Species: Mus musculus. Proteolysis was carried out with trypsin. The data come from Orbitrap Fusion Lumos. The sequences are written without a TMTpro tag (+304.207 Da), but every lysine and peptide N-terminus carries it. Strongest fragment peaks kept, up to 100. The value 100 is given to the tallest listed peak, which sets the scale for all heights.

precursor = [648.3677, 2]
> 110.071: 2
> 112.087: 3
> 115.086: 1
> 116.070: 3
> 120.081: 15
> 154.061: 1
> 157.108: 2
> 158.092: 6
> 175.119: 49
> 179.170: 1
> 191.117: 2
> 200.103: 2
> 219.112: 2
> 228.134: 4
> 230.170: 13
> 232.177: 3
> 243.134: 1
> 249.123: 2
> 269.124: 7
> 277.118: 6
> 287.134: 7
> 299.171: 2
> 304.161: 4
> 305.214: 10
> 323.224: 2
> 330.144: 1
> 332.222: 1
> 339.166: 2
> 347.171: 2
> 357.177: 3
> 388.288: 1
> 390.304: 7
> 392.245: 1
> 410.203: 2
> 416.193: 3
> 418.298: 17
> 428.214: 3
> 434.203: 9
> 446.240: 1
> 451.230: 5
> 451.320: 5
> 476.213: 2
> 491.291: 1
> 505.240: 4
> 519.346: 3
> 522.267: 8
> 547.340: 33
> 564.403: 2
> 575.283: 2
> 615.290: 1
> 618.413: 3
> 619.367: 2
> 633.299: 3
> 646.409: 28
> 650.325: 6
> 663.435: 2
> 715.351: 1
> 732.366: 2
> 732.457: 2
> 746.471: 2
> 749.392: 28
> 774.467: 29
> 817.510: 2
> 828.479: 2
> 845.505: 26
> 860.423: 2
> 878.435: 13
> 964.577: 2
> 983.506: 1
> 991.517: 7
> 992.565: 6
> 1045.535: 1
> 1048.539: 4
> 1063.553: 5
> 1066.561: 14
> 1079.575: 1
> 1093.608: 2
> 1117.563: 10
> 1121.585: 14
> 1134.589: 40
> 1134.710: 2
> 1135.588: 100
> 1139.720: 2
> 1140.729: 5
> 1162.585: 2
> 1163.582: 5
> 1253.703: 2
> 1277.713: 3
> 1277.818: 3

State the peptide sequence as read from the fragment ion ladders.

The precursor at m/z 648.3677 with charge 2+ has a neutral mass of 1294.721 Da.

The y ladder begins at 19.018 (water plus a proton) and is read from the C-terminus:
y1 175.119: +156.101 = R
y2 304.161: +129.042 = E
y3 451.230: +147.069 = F
y4 522.267: +71.037 = A
y5 650.325: +128.058 = Q
y6 749.392: +99.067 = V
y7 878.435: +129.043 = E
Last y ion to whole peptide (MH+): 417.29 = L/I with the terminal +304.21

b ladder as read from the N-terminus, with a proton (1.007) as the base:
b1 418.298: +417.291 = L/I with the terminal +304.21
b2 547.340: +129.042 = E
b3 646.409: +99.069 = V
b4 774.467: +128.058 = Q
b5 845.505: +71.038 = A
b6 992.565: +147.060 = F
From the final b ion to the full peptide (MH+, water subtracted): 285.15 = a gap that fits E + R, or V + W (order open)

The matching sequence is LEVQAFER, which has a calculated mass of 1294.721 Da. The steps do not tell L from I, so the letters chosen there are not shown by the ladders.

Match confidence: 0.99
Fragment annotation: 175.119 y1 | 304.161 y2 | 451.230 y3 | 522.267 y4 | 650.325 y5 | 749.392 y6 | 878.435 y7 | 418.298 b1 | 547.340 b2 | 646.409 b3 | 774.467 b4 | 845.505 b5 | 992.565 b6 | 157.108 y1-H2O | 158.092 y1-NH3 | 287.134 y2-NH3 | 434.203 y3-NH3 | 505.240 y4-NH3 | 633.299 y5-NH3 | 732.366 y6-NH3 | 860.423 y7-H2O | 828.479 b5-NH3 | 390.304 a1 | 519.346 a2 | 618.413 a3 | 746.471 a4 | 817.510 a5 | 964.577 a6 | 191.117 internal-AF-CO | 200.103 internal-QA | 219.112 internal-AF | 228.134 internal-VQ | 249.123 internal-FE-CO | 277.118 internal-FE | 299.171 internal-VQA | 339.166 internal-EVQ-H2O | 347.171 internal-QAF | 357.177 internal-EVQ | 428.214 internal-EVQA | 446.240 internal-VQAF | 476.213 internal-QAFE | 112.087 R-NH3 immonium | 120.081 F immonium | 305.214 whole tag